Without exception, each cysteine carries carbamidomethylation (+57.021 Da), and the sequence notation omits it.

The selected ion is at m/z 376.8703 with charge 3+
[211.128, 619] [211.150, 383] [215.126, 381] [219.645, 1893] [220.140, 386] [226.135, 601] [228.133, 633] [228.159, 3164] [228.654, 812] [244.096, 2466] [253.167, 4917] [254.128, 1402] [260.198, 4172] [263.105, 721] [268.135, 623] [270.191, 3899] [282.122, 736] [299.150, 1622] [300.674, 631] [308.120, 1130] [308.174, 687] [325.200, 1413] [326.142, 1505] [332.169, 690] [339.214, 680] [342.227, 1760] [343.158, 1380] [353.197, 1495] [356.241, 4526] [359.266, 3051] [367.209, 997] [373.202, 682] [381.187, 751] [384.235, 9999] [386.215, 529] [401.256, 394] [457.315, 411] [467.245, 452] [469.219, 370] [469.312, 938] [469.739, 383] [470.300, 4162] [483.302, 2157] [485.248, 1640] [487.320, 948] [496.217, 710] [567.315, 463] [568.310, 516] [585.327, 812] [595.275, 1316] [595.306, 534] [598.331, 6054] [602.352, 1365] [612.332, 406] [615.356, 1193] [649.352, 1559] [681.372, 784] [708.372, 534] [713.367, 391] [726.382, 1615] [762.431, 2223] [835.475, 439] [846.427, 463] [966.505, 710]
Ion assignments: y2 (260.20) | y3 (359.27) | b4-H2O (469.22)
Peptide: EIPM[+15.9949]DAPVLK (confidence 60%); or other (confidence 40%)
Measured neutral mass: 1127.589 Da

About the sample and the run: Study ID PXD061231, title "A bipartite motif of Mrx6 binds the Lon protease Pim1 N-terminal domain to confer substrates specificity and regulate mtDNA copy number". Derived from Saccharomyces cerevisiae. Isolated mitochondria solubilised in urea/thiourea, reduced, alkylated, trypsin digested (or on-bead digestion after immunoprecipitation), C18 stage-tip desalting; nano-LC C18 90 min gradient on Impact II Q-TOF, data-dependent top-18 MS/MS. Conditions of this sample: material: mitochondria. Proteins were subjected to digestion with trypsin. Analysis was carried out on impact II. Note that fragments of known charge are reported as if singly charged.